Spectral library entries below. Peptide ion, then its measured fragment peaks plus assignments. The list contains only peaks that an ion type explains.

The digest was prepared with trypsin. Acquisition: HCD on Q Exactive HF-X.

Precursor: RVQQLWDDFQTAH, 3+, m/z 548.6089
101.073 12 imm. Q
110.073 13 imm. H
120.083 38 imm. F
156.079 39 y1
159.094 100 imm. W
227.117 18 y2
228.136 7 internal VQ
256.652 9 b4^2+
328.166 18 y3
384.241 25 b3
406.234 7 b6^2+
438.210 7 y4-18
439.197 8 y4-17
456.220 8 y4
484.307 11 a4
512.301 85 b4
597.391 31 a5
603.286 13 y5
625.386 91 b5
718.327 17 y6
833.350 35 y7
1019.431 17 y8
1041.507 9 b8
Probability correct: 99%

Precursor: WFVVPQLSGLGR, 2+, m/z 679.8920
120.083 11 imm. F
159.094 11 imm. W
247.148 3 internal FV
306.164 30 a2
334.159 53 b2
414.246 11 y8^2+
433.229 39 b3
489.282 4 y5
504.302 3 a4
532.298 3 b4
730.430 3 y7
827.484 100 y8
926.558 17 y9
1025.622 25 y10
1172.691 5 y11
Probability correct: 99%